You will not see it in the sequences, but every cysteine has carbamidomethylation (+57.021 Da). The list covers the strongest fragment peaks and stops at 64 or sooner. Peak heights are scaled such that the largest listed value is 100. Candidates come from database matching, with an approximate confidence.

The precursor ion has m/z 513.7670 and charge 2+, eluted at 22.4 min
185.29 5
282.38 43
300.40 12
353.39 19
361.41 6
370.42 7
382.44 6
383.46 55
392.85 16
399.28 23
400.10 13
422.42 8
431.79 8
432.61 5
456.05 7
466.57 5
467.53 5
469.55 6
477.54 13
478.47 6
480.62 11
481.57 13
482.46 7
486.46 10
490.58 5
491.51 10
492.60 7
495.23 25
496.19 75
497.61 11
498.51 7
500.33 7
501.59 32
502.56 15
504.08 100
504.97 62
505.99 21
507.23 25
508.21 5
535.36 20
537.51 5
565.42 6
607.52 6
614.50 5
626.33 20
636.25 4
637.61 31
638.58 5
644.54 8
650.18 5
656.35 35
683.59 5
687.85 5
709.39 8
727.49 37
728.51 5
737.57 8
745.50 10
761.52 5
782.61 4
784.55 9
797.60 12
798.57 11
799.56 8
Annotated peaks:
185.29 → y1 +R[Label:13C(6)15N(4)]
282.38 → y2 +P
383.46 → y3 +T
496.19 → y4 +L
656.35 → y5 +C
784.55 → y6 +Q
392.85 → y6^2
644.54 → b5
745.50 → b6 +T
353.39 → b3-H2O
626.33 → b5-H2O
727.49 → b6-H2O
Leading candidate: ELQCLTPR[Label:13C(6)15N(4)], 99%
Modified residues: a heavy SILAC label on R8
Chemical formula: C36[13C]6H73N9[15N]4O14S
Theoretical neutral mass: 1025.5203 Da
Precursor mass error: -0.9 ppm
From protein: FACT complex subunit SSRP1 (SSRP1, Q08945)
Organism: Homo sapiens
Observed mass: 1025.519 Da
Residues the ladder does not order: E1-L2

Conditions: The sample was taken from Homo sapiens. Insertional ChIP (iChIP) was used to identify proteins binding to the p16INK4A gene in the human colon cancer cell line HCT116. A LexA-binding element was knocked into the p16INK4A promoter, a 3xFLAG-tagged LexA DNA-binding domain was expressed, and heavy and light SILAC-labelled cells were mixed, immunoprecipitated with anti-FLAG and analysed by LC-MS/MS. Sample conditions: strain: HCT116; material: cells; treatment: anti-FLAG immunoprecipitation (iChIP of p16INK4A locus). The proteins were cleaved with trypsin. Fragmentation by CID; spectra measured on LTQ Orbitrap Velos. Low-resolution MS/MS; allow 0.5 m/z on fragment masses.